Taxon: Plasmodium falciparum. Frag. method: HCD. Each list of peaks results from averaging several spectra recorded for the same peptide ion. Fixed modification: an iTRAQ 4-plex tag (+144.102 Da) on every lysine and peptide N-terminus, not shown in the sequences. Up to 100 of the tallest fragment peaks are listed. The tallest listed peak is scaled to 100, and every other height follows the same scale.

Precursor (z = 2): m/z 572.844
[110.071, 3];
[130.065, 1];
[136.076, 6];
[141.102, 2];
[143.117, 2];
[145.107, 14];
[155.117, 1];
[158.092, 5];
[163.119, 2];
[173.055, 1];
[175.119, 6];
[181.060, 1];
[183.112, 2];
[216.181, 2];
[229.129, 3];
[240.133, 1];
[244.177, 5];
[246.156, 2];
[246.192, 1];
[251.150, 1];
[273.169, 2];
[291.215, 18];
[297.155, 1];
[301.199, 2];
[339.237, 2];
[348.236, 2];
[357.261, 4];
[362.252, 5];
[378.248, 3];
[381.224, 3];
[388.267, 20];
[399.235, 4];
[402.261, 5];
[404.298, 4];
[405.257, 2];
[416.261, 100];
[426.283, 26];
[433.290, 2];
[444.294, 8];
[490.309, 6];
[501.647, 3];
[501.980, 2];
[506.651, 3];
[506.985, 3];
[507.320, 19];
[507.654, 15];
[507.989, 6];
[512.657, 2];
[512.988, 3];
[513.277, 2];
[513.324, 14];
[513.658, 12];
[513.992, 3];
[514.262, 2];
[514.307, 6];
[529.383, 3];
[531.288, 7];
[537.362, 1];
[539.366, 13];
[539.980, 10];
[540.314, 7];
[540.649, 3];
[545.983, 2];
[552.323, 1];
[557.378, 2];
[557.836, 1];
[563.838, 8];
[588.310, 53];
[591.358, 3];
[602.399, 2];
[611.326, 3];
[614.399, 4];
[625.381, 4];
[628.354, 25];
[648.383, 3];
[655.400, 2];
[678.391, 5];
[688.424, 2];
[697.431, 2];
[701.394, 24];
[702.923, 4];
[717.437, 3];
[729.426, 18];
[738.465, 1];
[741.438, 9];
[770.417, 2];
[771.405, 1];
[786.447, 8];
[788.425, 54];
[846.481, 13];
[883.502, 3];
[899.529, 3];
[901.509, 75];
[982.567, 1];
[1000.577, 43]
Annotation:
  416.261 y4+
  901.509 y9+
  788.425 y8+
  588.310 y6+
  426.283 b3-H2O+
  701.394 y7+
  729.426 b6+
  145.107 intact tag
  539.366 b4-H2O+
  786.447 b7+
  444.294 b3+
  563.838 prec-H2O++
  531.288 y5+
  175.119 y1+
  244.177 b1+
  158.092 y1-NH3+
  399.235 y4-NH3+
  357.261 b2+
  614.399 b5+
  899.529 b8+
  529.383 a4+
  229.129 y2-NH3+
  883.502 y9-H2O+
  216.181 a1+
  246.156 y2+
  513.277 y5-H2O+
  514.262 y5-NH3+
  557.378 b4+
  770.417 y8-H2O+
  771.405 y8-NH3+
  173.055 internal-GD
Best hit: VLSIGDGIAR - 0.99
Modified residues: only the fixed ones | Calculated mass: 1143.6734 Da | Matched intensity: 57% | Order taken from the database: none